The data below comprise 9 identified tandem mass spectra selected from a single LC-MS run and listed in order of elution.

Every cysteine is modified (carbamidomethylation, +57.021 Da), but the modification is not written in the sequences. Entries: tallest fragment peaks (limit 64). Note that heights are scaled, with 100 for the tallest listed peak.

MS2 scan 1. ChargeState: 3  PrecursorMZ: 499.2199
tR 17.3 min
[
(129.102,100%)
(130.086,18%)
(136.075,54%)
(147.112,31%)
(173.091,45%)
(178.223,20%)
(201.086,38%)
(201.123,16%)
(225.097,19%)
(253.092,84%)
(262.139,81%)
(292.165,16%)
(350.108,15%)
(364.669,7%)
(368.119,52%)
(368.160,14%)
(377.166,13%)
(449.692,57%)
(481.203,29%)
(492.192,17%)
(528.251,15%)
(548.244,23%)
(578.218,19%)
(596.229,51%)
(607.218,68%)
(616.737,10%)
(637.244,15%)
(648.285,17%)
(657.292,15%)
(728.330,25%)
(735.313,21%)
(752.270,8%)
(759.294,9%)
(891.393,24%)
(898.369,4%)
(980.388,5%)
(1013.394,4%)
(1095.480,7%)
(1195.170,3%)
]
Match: AEAEGFYAEHSER [firm]
Molecular formula: C64H90N18O24
Monoisotopic mass: 1494.6375 Da
Residues the ladder does not order: A1-E2, A3-E4, G5-F6, H10-R13
Peak assignments: 136.075 immonium Y, 173.091 a2, 201.086 b2, 364.669 y6++, 368.160 int(GFY), 528.251 y4, 548.244 y9++, 648.285 y11++, 657.292 y5, 728.330 y6, 891.393 y7, 1095.480 y9

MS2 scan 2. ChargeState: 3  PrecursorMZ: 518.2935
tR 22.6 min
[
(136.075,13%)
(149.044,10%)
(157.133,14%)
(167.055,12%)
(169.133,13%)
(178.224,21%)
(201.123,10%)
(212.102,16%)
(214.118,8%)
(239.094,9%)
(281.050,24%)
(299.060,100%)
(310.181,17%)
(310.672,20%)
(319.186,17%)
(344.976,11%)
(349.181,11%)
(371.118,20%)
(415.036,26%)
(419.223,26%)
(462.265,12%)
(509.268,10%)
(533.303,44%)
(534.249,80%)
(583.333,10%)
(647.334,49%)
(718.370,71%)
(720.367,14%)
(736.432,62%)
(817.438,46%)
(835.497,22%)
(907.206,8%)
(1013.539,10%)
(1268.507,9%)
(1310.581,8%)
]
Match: VKPNTPVVAIDTNGK [good]
Molecular formula: C68H117N19O22
Monoisotopic mass: 1551.8621 Da
Residues the ladder does not order: V1-P6, T12-K15
Peak assignments: 212.102 int(PN), 310.181 b6-H2O++, 310.672 b6-NH3++, 319.186 b6++, 419.223 y4, 509.268 int(PNTPV), 534.249 y5, 647.334 y6, 718.370 y7, 736.432 b7, 817.438 y8, 835.497 b8

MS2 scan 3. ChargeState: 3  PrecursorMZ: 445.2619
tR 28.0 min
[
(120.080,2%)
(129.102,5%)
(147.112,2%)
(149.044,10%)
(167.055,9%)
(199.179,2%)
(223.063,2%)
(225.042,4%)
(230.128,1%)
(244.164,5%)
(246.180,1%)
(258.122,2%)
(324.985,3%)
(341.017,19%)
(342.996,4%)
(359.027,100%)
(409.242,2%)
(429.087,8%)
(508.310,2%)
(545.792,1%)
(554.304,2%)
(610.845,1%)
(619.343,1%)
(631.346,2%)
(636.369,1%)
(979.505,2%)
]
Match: ILKEDVQVYVK [good]
Molecular formula: C62H104N14O18
Monoisotopic mass: 1332.7653 Da
Residues the ladder does not order: E4-V6
Peak assignments: 129.102 y1-H2O, 147.112 y1, 199.179 a2, 246.180 y2, 409.242 y3, 508.310 y4, 545.792 y9-NH3++, 554.304 y9++, 610.845 y10++, 619.343 y5-NH3, 636.369 y5, 979.505 y8

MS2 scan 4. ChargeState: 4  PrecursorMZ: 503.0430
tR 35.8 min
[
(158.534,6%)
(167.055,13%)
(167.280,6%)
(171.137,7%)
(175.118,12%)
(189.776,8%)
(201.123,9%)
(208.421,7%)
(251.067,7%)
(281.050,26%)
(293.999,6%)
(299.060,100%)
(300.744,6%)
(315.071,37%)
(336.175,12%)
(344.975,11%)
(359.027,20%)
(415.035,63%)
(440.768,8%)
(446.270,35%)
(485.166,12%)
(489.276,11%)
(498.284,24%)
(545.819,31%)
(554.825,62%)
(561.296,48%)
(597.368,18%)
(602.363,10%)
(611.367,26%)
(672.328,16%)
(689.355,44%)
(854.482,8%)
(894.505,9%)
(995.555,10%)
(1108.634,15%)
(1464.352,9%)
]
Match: LDKGRGPVATILVQDGTLR [good]
Molecular formula: C87H153N27O27
Monoisotopic mass: 2008.1429 Da
Residues the ladder does not order: L1-A9, G16-L18
Peak assignments: 175.118 y1, 201.123 a2, 336.175 y6-H2O++, 446.270 y4, 489.276 b10-H2O++, 498.284 b10++, 545.819 b11-H2O++, 554.825 b11++, 561.296 y5, 602.363 b12-H2O++, 611.367 b12++, 672.328 y6-NH3, 689.355 y6, 894.505 b9, 995.555 b10, 1108.634 b11

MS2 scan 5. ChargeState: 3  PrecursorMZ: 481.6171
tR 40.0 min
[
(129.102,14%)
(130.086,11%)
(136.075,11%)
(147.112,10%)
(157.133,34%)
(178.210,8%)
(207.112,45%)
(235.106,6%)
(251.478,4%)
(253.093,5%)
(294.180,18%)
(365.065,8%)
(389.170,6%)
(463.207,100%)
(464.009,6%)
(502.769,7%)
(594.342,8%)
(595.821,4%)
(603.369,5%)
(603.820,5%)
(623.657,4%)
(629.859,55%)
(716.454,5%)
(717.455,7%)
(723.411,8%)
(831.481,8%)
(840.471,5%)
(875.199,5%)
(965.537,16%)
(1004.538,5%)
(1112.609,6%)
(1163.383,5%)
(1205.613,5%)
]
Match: ALAADRPVLIEFK [good]
Molecular formula: C67H111N17O18
Monoisotopic mass: 1441.8293 Da
Residues the ladder does not order: A1-L2, A4-E11
Peak assignments: 129.102 y1-H2O, 130.086 y1-NH3, 147.112 y1, 157.133 a2, 294.180 y2, 594.342 y10++, 629.859 y11++

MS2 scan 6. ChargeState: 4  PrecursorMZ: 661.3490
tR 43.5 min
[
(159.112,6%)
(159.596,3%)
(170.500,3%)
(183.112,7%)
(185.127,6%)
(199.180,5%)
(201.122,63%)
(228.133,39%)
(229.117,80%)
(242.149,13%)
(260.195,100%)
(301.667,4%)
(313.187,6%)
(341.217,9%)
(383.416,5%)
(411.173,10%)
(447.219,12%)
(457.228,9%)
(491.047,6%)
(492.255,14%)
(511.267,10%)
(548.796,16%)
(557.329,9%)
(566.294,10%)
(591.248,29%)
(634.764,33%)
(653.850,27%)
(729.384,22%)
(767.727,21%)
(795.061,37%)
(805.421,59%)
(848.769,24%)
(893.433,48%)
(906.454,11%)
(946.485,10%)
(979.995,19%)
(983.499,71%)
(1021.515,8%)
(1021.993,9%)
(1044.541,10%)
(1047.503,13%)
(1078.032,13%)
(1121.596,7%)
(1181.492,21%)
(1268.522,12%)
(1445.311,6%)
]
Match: VELDVKFDFDKSVVKPNSYGDIK [good]
Molecular formula: C121H188N28O38
Monoisotopic mass: 2641.3639 Da
Residues the ladder does not order: V1-E2, V5-K6, F9-K11, S12-V14, P16-D21, I22-K23
Peak assignments: 201.122 a2, 229.117 b2, 260.195 y2, 447.219 y8++, 457.228 b4, 511.267 y9++, 566.294 y15+++, 653.850 y12++, 729.384 y19+++, 767.727 y20+++, 795.061 b21+++, 805.421 y21+++, 893.433 y8, 906.454 y16++, 946.485 b8, 979.995 y17++

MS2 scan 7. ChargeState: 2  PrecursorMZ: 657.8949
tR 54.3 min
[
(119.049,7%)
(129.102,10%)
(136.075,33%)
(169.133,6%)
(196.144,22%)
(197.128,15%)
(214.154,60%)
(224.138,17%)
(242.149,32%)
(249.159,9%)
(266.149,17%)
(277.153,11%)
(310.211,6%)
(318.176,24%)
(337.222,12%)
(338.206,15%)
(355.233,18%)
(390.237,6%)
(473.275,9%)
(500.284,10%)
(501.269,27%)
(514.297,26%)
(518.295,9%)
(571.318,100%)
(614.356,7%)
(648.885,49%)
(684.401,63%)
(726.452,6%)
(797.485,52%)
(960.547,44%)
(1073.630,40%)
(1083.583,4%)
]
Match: QILYLLGPVGGGK [firm]
Molecular formula: C62H103N15O16
Monoisotopic mass: 1313.7707 Da
Residues the ladder does not order: Q1-I2, P8-V9, G10-K13
Peak assignments: 129.102 y1-H2O, 136.075 immonium Y, 169.133 int(PV-CO), 197.128 int(PV), 214.154 a2, 224.138 b2-H2O, 242.149 b2, 249.159 int(LY-CO), 277.153 int(LY), 318.176 y4, 337.222 b3-H2O, 338.206 b3-NH3, 355.233 b3, 390.237 int(ILY), 500.284 b4-H2O, 501.269 b4-NH3, 514.297 y6, 518.295 b4, 571.318 y7, 614.356 b5-NH3, 648.885 precursor-H2O++, 684.401 y8, 726.452 b6-H2O, 797.485 y9, 960.547 y10, 1073.630 y11

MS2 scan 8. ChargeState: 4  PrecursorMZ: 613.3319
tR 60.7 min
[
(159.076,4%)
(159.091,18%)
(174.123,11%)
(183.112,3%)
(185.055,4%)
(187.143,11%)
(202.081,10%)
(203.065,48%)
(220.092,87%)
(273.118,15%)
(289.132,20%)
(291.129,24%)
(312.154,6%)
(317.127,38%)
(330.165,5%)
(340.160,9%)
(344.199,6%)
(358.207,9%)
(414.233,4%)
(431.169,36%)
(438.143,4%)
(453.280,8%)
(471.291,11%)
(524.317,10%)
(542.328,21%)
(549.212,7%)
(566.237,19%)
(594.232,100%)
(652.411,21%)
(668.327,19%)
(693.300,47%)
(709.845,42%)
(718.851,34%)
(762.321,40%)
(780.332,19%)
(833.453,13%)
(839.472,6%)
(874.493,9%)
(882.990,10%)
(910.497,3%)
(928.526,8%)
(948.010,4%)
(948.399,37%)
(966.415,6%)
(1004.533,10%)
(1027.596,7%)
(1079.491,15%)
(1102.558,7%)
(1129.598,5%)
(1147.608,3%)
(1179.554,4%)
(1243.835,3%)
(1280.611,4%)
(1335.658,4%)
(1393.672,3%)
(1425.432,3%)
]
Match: IDTLNEVEYFKAGGILHYVLR [good]
Molecular formula: C114H176N28O32
Monoisotopic mass: 2449.3005 Da
Residues the ladder does not order: I1-T3, N5-E6, E8-A12, G13-L16, H17-R21
Peak assignments: 312.154 b3-H2O, 330.165 b3, 344.199 y5++, 668.327 b6-H2O, 833.453 y14++, 882.990 y15++, 1004.533 y17++, 1027.596 y9, 1129.598 b20-H2O++

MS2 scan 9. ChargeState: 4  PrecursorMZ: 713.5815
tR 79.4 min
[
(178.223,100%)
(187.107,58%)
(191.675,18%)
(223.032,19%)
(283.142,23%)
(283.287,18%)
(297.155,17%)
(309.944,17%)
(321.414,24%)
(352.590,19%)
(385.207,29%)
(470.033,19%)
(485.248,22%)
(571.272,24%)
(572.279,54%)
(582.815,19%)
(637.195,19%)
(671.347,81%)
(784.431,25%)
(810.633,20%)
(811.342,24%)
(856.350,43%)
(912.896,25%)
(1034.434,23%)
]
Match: RYPAFADFHGMEECIDQIVSYFR [good]
Molecular formula: C129H183N33O37S2
Monoisotopic mass: 2850.2894 Da
Residues the ladder does not order: R1-C14, D16-Q17, Y21-R23
Peak assignments: 485.248 y3, 572.279 y4, 671.347 y5, 784.431 y6, 856.350 b14++, 912.896 b15++, 1034.434 b17++

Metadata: enzyme=trypsin. Fragmentation: HCD; instrument: Orbitrap Fusion Lumos.